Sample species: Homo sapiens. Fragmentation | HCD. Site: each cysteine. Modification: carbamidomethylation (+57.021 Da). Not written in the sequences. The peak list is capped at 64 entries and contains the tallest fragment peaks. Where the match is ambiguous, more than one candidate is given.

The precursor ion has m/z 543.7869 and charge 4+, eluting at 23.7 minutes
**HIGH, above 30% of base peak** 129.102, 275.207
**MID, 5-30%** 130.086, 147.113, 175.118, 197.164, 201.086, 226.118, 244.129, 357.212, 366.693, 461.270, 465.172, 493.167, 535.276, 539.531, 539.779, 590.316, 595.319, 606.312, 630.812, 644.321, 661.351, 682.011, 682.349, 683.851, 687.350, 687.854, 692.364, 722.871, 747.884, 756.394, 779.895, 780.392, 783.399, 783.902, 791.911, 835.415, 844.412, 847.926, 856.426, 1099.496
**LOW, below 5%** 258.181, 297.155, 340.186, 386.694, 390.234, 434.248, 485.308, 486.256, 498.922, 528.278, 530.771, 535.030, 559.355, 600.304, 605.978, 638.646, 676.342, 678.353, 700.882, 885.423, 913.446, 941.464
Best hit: KLDKENAIDRAEQAEADKK
Probability: 50%
Not ruled out: KLDKENALDRAEQAEADKK - 50%
Precursor neutral mass: 2171.118 Da
Explained peaks (top candidate): y1-H2O (129.102), y1-NH3 (130.086), y1 (147.113), internal-AE (201.086), internal-DK (244.129), y2-NH3 (258.181), y2 (275.207), b3-NH3 (340.186), b3 (357.212), y7-NH3^2 (386.694), y3 (390.234), y4 (461.270), b4 (485.308), internal-LDKE (486.256), b14^3 (528.278), p-NH3^4 (539.531), p-NH3^4+i (539.779), y5 (590.316), y16^3 (605.978), y16^3+i (606.312), y11^2 (630.812), y17^3 (644.321), y6 (661.351), y12-H2O^2 (678.353), y18^3 (682.011), y18^3+i (682.349), b12-NH3^2 (683.851), y12^2 (687.350), y12^2+i (687.854), b12^2 (692.364), y13^2 (722.871), b13-NH3^2 (747.884), b13^2 (756.394), y14^2 (779.895), y14^2+i (780.392), b14-NH3^2 (783.399), b14-NH3^2+i (783.902), b14^2 (791.911), y15-H2O^2 (835.415), y15^2 (844.412), b15-NH3^2 (847.926), b15^2 (856.426)